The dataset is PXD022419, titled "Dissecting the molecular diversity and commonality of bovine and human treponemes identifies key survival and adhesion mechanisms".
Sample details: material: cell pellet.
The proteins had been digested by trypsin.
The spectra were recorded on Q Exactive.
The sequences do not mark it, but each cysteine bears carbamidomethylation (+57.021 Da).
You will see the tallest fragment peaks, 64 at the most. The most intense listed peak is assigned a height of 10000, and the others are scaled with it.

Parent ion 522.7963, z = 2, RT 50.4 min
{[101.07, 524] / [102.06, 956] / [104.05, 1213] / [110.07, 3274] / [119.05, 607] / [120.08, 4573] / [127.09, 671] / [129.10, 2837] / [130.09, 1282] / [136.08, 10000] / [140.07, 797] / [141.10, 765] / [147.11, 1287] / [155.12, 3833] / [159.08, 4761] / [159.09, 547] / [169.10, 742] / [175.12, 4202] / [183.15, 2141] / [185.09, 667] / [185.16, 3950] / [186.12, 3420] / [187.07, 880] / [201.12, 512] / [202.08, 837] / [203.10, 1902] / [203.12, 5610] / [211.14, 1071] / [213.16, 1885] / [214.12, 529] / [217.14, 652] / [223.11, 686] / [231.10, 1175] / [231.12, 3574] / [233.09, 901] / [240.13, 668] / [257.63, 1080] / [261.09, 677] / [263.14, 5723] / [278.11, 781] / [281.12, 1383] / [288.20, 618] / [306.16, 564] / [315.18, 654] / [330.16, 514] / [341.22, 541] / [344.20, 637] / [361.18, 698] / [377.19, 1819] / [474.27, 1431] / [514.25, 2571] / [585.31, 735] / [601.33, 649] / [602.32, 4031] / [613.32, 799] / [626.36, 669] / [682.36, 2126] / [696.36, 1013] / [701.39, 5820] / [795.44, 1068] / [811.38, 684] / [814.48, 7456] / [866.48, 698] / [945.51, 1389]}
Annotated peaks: 101.07 is imm Q | 104.05 is imm M | 175.12 is y1 | 203.12 is a2 | 231.12 is b2 | 341.22 is internal IVQ | 344.20 is b3 | 361.18 is y3 | 474.27 is y4 | 585.31 is y5-NH3 | 602.32 is y5 | 701.39 is y6 | 814.48 is y7 | 945.51 is y8
Sequence: VMIVQLADR, 0.99
Modified residues: none | Monoisotopic mass: 1043.5798 Da | Precursor mass error: -1.6 ppm | Cleavages seen: 7 of 8 | Precursor neutral mass: 1043.578 Da